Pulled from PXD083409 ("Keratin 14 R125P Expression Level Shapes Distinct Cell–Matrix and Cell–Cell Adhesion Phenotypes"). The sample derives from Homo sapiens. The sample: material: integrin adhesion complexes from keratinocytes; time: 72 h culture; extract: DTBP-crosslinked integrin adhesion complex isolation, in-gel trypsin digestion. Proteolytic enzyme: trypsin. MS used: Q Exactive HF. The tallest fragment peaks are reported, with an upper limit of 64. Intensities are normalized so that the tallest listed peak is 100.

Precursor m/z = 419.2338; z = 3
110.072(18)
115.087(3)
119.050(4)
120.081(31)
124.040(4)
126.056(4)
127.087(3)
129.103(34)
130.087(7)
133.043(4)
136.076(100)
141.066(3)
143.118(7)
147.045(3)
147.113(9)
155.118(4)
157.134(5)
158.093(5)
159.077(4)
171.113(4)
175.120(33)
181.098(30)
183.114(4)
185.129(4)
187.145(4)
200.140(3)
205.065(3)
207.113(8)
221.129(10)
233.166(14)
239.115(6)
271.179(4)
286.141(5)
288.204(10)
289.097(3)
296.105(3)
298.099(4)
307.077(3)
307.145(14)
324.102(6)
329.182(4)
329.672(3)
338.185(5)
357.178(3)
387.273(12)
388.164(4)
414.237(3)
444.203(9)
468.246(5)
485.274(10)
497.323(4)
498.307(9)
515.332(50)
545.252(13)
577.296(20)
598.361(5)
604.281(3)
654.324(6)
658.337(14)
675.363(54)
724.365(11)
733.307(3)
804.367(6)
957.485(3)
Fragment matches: y1 at 147.11, y2 at 307.15, y3 at 444.20, y4 at 545.25, y5 at 658.34, y5^2+ at 329.67, y8 at 957.49, b2 at 200.14, b4 at 414.24, b5 at 485.27, b6 at 598.36, y1-H2O at 129.10, y1-NH3 at 130.09, b2-NH3 at 183.11, b5-NH3 at 468.25, immonium H at 110.07, immonium C(cam) at 133.04
Sequence: KAVDALLTHC[Carbamidomethyl]K
Reliability: 99%
Alternatives: -
Modifications: carbamidomethylation on C10
Precursor mass error: +3.3 ppm
Share of listed intensity explained: 23%
Bond coverage: 9 of 10
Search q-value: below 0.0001
Protein match: Ribosomal L1 domain-containing protein 1 (RSL1D1, O76021)
Residues: 38-48
Protein's organism: Homo sapiens
Precursor neutral mass: 1254.680 Da
Order not fixed by the main ion series: K1-A2